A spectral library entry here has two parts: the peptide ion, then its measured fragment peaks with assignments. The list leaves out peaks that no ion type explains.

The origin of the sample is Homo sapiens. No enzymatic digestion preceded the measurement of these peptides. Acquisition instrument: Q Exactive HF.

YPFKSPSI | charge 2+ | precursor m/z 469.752
{70.066, 91} (imm(P))
{84.081, 15} (imm(K-NH3))
{86.097, 86} (imm(L/I))
{120.081, 14} (imm(F))
{132.102, 16} (y1)
{136.076, 95} (imm(Y))
{185.092, 5} (int. SP)
{201.123, 6} (y2-H2O)
{217.134, 16} (int. PF-CO)
{219.134, 6} (y2)
{233.128, 8} (a2)
{245.129, 4} (int. PF)
{316.186, 28} (y3)
{403.218, 14} (y4)
{460.256, 10} (int. PFKS)
{531.311, 10} (y5)
{678.382, 32} (y6)
{775.434, 100} (y7)
Certainty: very high

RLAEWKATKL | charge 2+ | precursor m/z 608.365
{84.045, 2} (imm(E-H2O))
{84.082, 15} (imm(K-NH3))
{86.097, 7} (imm(L/I))
{185.129, 2} (int. LA)
{212.140, 4} (int. TK-H2O)
{230.150, 12} (int. TK)
{243.171, 3} (y2-NH3)
{260.197, 15} (y2)
{283.177, 2} (int. KAT-H2O)
{301.188, 1} (int. KAT)
{361.245, 5} (y3)
{432.283, 3} (y4)
{442.278, 1} (a4)
{453.246, 1} (b4-NH3)
{470.273, 12} (b4)
{628.357, 2} (a5)
{656.353, 13} (b5)
{767.420, 5} (b6-NH3)
{784.448, 29} (b6)
{827.491, 14} (a7)
{837.473, 16} (b7-H2O)
{855.486, 29} (b7)
{928.539, 18} (a8)
{938.519, 13} (b8-H2O)
{956.533, 24} (b8)
{1066.618, 13} (b9-H2O)
{1084.629, 45} (b9)
{1215.722, 100} (precursor)
Certainty: very high

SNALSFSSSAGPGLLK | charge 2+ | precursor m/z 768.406
{120.081, 4} (imm(F))
{129.102, 5} (y1-H2O)
{273.120, 51} (b3)
{473.231, 10} (b5)
{527.355, 7} (y5)
{584.379, 14} (y6)
{655.418, 6} (y7)
{742.448, 9} (y8)
{829.479, 20} (y9)
{916.512, 42} (y10)
{1063.580, 37} (y11)
{1150.613, 100} (y12)
{1263.697, 19} (y13)
Certainty: very high